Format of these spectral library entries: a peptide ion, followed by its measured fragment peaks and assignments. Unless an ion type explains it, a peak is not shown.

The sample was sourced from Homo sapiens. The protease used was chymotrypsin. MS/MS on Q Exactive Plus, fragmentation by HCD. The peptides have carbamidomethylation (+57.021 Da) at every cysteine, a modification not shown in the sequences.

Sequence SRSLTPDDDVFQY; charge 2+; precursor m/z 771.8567
101.072, 162 imm(Q); 120.081, 1000 imm(F); 136.075, 190 imm(Y); 182.081, 146 y1; 201.122, 44 int(SL)
213.087, 62 int(PD); 276.134, 477 int(FQ); 292.129, 419 y2-H2O; 293.112, 363 y2-NH3; 310.138, 172 y2
440.179, 132 y3-NH3; 443.139, 184 int(PDDD); 444.255, 71 b4; 457.208, 40 y3; 494.221, 103 b9++
527.294, 39 b5-H2O; 542.206, 72 int(PDDDV); 543.754, 53 b10++; 545.302, 416 b5; 757.381, 122 b7
872.410, 157 b8; 987.436, 946 b9; 1086.507, 751 b10; 1205.575, 186 a11; 1233.568, 412 b11
Est. probability: 99%

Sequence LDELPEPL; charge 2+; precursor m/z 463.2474
102.055, 51 imm(E); 132.102, 73 y1; 199.108, 53 int(PE-CO); 201.123, 68 a2; 209.091, 11 int(PE-H2O)
215.138, 23 int(EL-CO); 227.102, 185 int(PE); 229.120, 214 b2; 229.154, 1000 y2; 243.134, 43 int(EL)
245.076, 54 int(DE); 324.154, 24 int(PEP); 330.165, 21 a3; 340.150, 14 b3-H2O; 340.185, 64 y3-H2O
358.160, 380 b3; 443.248, 42 a4; 471.242, 108 b4; 540.303, 13 a5; 568.294, 30 b5
669.344, 31 a6; 679.323, 14 b6-H2O; 697.339, 33 b6
Est. probability: 99%

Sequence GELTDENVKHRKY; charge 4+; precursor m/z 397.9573
102.055, 434 imm(E); 110.072, 206 imm(H); 136.076, 759 imm(Y); 159.076, 722 a2; 182.081, 300 y1
187.071, 432 b2; 310.176, 119 y2; 359.118, 87 int(DEN); 366.219, 69 y5++; 415.753, 71 y6++
430.557, 102 y10+++; 464.261, 83 y7-NH3++; 466.279, 78 y3; 472.775, 227 y7++; 528.289, 174 y8-H2O++
537.297, 404 y8++; 594.810, 1000 y9++; 603.336, 356 y4; 636.326, 58 y10-H2O++; 636.826, 93 y10-NH3++
645.333, 864 y10++; 731.432, 196 y5
Est. probability: 99%

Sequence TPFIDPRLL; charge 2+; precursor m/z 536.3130
120.081, 291 imm(F); 132.102, 25 y1; 171.112, 156 a2; 181.097, 11 b2-H2O; 199.107, 118 b2
201.123, 11 int(ID-CO); 213.087, 13 int(DP); 217.133, 107 int(PF-CO); 229.118, 12 int(ID); 233.164, 66 int(FI-CO)
245.128, 97 int(PF); 254.160, 33 int(PR); 261.160, 20 int(FI); 328.164, 21 b3-H2O; 346.175, 87 b3
358.213, 17 int(PFI); 367.243, 11 int(PRL); 376.186, 16 int(FID); 431.264, 18 a4; 459.258, 20 b4
473.238, 92 int(PFID); 481.314, 18 y4-NH3; 485.788, 87 y8++; 498.339, 1000 y4; 556.272, 16 b5-H2O
574.286, 82 b5; 613.366, 50 y5; 726.450, 77 y6; 873.517, 144 y7
Est. probability: 99%